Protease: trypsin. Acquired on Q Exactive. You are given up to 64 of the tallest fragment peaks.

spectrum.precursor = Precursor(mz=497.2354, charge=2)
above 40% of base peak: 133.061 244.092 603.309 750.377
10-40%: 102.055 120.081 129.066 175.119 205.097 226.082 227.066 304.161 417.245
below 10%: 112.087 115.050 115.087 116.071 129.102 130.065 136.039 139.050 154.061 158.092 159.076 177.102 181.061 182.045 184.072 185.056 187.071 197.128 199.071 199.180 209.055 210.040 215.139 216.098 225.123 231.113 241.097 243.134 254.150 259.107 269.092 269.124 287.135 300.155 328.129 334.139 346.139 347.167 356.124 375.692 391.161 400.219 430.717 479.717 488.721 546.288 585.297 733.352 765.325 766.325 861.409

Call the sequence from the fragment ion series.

Given a precursor m/z of 497.2354 and a charge of 2+, the neutral mass equals 992.456 Da.

y-ion ladder, read starting at the C-terminus, from H2O plus a proton (19.018):
y1 175.119: +156.101 = R
y2 304.161: +129.042 = E
y3 417.245: +113.084 = L/I
y4 546.288: +129.043 = E
y5 603.309: +57.021 = G
y6 750.377: +147.068 = F
Between the last y ion and the whole peptide (MH+): 243.09 = a gap that fits D + Q, or E + N, or G + W (order open)

b ladder (N-terminus first), start = proton (1.007):
b2 244.092: +243.085 = a gap that fits D + Q, or E + N, or G + W (order open)
b3 391.161: +147.069 = F

Partial sequence: [gap 243.085]FGELER. L stands for leucine or isoleucine, which have the same mass.

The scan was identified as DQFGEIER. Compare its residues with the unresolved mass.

243.085 Da is DQ, whose residues add up to 243.086.
The whole peptide comes to 992.456 Da, against 992.456 measured.

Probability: 99%
Matched peaks:
102.055 E immonium
112.087 R-NH3 immonium
120.081 F immonium
158.092 y1-NH3
159.076 GE-CO internal
175.119 y1
177.102 FG-CO internal
187.071 GE internal
205.097 FG internal
215.139 EI-CO internal
216.098 a2
225.123 EI-H2O internal
226.082 b2-H2O
227.066 b2-NH3
243.134 EI internal
244.092 b2
287.135 y2-NH3
300.155 GEI internal
304.161 y2
334.139 FGE internal
375.692 y6²⁺
391.161 b3
400.219 y3-NH3
417.245 y3
430.717 y7-H2O²⁺
488.721 precursor-NH3²⁺
546.288 y4
585.297 y5-H2O
603.309 y5
733.352 y6-NH3
750.377 y6
861.409 y7-NH3